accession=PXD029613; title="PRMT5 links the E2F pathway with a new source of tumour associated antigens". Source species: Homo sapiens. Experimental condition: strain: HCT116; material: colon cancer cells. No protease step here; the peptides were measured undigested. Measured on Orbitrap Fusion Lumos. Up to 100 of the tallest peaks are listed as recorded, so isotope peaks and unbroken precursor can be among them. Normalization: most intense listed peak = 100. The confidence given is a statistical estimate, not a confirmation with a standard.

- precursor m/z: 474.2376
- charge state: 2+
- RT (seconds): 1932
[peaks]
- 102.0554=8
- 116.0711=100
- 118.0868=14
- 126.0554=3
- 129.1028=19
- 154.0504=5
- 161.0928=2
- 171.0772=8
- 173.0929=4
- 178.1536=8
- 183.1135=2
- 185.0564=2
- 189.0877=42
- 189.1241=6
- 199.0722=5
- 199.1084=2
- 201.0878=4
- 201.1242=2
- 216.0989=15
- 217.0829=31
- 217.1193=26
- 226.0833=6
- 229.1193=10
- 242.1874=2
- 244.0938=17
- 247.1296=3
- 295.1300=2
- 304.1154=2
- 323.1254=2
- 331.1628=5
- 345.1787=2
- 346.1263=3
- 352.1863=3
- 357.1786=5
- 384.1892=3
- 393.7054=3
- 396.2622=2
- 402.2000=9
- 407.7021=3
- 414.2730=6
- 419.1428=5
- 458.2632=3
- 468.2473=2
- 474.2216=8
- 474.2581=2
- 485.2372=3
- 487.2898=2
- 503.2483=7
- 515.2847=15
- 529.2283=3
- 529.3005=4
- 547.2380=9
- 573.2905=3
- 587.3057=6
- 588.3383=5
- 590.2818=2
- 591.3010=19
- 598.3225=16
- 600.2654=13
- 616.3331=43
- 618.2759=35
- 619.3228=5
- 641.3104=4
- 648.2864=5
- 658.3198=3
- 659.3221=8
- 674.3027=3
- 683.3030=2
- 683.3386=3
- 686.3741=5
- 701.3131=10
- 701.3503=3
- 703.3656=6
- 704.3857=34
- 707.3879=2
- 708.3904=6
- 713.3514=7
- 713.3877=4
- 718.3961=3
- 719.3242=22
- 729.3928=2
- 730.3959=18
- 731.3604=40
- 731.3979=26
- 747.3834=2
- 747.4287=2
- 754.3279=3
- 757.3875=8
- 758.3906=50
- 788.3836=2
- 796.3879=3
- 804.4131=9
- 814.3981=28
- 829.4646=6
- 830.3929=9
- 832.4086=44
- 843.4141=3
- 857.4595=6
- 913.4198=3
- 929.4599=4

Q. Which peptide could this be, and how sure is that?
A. SESDKAITP, secure

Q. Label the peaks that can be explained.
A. y1 (116.0711), y2 (217.1193), y7 (731.3979), b2 (217.0829), b3 (304.1154), b4 (419.1428), b5 (547.2380), b6 (618.2759), b7 (731.3604), b8 (832.4086), y2-H2O (199.1084), y7-H2O (713.3877), y8-NH3 (843.4141), b2-H2O (199.0722), b5-H2O (529.2283), b6-H2O (600.2654), b7-H2O (713.3514), b7-H2O++ (357.1786), b8-H2O (814.3981), b8-H2O++ (407.7021), a2 (189.0877), a6 (590.2818), a7 (703.3656), a8 (804.4131), int. SDK (331.1628), int. SDKA (402.2000), int. KAIT (414.2730), Imm-E (102.0554)